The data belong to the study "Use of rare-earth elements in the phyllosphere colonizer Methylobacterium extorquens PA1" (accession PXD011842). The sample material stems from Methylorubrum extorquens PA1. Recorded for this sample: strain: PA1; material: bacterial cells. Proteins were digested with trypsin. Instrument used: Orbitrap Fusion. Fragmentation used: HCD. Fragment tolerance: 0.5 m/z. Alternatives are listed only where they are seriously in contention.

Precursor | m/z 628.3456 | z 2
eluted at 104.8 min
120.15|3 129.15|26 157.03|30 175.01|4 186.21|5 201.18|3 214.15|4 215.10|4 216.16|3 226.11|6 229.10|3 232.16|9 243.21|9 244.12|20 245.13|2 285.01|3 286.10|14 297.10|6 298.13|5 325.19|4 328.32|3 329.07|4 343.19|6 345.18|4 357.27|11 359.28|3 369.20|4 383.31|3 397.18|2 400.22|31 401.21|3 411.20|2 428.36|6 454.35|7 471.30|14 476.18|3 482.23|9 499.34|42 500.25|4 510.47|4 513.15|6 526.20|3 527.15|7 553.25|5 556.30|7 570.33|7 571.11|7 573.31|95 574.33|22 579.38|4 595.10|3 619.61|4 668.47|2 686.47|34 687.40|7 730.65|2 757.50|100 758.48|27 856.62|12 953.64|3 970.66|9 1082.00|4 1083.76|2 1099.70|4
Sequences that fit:
1. (carb)-LENVALPMLGR, 0.90
Calculated monoisotopic mass: 1254.6754 Da
Intensity explained: 76%
Cleavages seen: 10 of 10
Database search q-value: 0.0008
Observed mass: 1254.677 Da
Peak identities: 129.15 -> a1 | 157.03 -> b1 | 175.01 -> y1 | 214.15 -> y2-H2O | 232.16 -> y2 | 286.10 -> b2 | 328.32 -> y3-NH3 | 345.18 -> y3 | 383.31 -> b3-NH3 | 400.22 -> b3 | 401.21 -> b3 iso1 | 471.30 -> a4 | 476.18 -> y4 | 482.23 -> b4-NH3 | 499.34 -> b4 | 500.25 -> b4 iso1 | 553.25 -> b5-NH3 | 556.30 -> y5-NH3 | 570.33 -> b5 | 573.31 -> y5 | 574.33 -> y5 iso1 | 668.47 -> y6-H2O | 686.47 -> y6 | 687.40 -> y6 iso1 | 757.50 -> y7 | 758.48 -> y7 iso1 | 856.62 -> y8 | 953.64 -> y9-NH3 | 970.66 -> y9 | 1099.70 -> y10